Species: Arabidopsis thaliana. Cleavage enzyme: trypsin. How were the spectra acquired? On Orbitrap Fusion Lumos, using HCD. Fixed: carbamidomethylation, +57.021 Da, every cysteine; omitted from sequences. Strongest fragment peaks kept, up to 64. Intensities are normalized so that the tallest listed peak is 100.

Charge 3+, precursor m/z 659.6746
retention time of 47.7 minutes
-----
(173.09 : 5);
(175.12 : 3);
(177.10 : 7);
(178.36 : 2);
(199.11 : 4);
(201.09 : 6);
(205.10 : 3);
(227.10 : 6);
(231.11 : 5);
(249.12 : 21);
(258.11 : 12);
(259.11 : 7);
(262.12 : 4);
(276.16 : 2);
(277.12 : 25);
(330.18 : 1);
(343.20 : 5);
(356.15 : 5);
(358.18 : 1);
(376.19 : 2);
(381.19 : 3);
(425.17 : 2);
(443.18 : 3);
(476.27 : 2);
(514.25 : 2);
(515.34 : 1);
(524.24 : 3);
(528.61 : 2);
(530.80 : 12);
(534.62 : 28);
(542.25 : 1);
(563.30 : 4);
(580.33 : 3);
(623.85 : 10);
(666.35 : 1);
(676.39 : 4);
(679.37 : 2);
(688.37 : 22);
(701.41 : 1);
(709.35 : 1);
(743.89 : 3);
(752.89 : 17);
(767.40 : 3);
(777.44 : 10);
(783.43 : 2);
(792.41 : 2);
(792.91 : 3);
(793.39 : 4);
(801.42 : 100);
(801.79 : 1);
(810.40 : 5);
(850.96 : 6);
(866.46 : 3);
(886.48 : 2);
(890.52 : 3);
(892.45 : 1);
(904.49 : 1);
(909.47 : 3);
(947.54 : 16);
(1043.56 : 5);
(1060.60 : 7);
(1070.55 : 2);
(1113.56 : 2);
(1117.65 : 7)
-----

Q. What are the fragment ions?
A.
y1 +R 175.12
y4 +ALR 515.34
y6 +GE 701.41
y9 +PYV 1060.60
y9 2+ 530.80
y10 2+ +V 580.33
y11 2+ +S 623.85
y12 2+ +E 688.37
y13 2+ +E 752.89
y14 2+ +P 801.42
y14 3+ 534.62
y15 2+ +V 850.96
b2 +EF 277.12
b3 +V 376.19
y9-NH3 1043.56
y12-H2O 2+ 679.37
y13-H2O 2+ 743.89
y14-H2O 2+ 792.41
y14-NH3 2+ 792.91
b2-H2O 259.11
b3-H2O 358.18
a2 249.12
int(PE-CO) 199.11
int(PE) 227.10
int(PEE) 356.15
int(PEES) 443.18
int(PEESV) 542.25

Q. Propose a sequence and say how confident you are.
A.
1. EFVPEESVPYVGEALRR | 99%
Apparently also in the isolation window: AEGLGLTLSSLEK (2+, m/z 659.37): b2 201.09, b3 258.11, y2 276.16, y4 476.27, y5 563.30, y6 676.39, y7 777.44, y8 890.52, y9 947.54, y11 1117.65